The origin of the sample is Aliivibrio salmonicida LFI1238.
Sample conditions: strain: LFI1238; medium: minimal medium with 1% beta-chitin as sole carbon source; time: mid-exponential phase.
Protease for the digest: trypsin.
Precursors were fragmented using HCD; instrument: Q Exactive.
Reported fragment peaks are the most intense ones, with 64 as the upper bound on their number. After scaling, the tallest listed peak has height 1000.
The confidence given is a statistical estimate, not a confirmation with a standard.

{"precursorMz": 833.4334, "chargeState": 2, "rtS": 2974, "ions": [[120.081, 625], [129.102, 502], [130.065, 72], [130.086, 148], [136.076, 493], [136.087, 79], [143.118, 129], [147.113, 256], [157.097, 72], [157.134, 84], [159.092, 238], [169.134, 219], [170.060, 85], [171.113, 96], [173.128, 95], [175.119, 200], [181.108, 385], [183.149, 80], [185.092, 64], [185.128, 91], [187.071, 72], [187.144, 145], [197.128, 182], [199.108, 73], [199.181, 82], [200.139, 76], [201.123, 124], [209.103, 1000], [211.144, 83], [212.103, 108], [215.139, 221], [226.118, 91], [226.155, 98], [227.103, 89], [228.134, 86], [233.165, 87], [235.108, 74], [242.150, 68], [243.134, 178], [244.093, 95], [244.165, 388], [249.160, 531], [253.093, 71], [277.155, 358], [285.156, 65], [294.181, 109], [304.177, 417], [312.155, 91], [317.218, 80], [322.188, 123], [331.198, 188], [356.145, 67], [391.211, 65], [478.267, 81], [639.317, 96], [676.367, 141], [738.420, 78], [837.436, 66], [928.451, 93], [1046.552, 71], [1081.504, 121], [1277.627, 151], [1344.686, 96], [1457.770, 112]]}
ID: HALSYLQDFLFSPK (0.99)
Mods: none
Chemical formula: C80H116N18O21
Monoisotopic mass: 1664.8562 Da
Error: -2.4 ppm
Matched intensity: 64%
Protein match: ATP-binding protein Uup (uup, B6ELS0)
Position in protein: 419-432
Observed mass: 1664.852 Da
Stretches of unproven order: H1-A2, S4-D8, F9-L10
Peak assignments: 209.103 = b2 | 120.081 = F immonium | 249.160 = int. YL-CO | 129.102 = y1-H2O | 136.076 = Y immonium | 304.177 = b3-H2O | 244.165 = y2 | 181.108 = a2 | 277.155 = int. YL | 147.113 = y1 | 331.198 = y3 | 130.086 = y1-NH3 | 201.123 = int. LS | 322.188 = b3 | 1457.770 = y12 | 226.155 = y2-H2O | 1344.686 = y11 | 173.128 = int. LS-CO | 244.093 = int. QD | 928.451 = b8 | 185.128 = int. AL | 157.134 = int. AL-CO | 478.267 = y4 | 738.420 = y6 | 235.108 = int. FS | 157.097 = int. SP-CO | 242.150 = int. LQ | 391.211 = b4-H2O | 185.092 = int. SP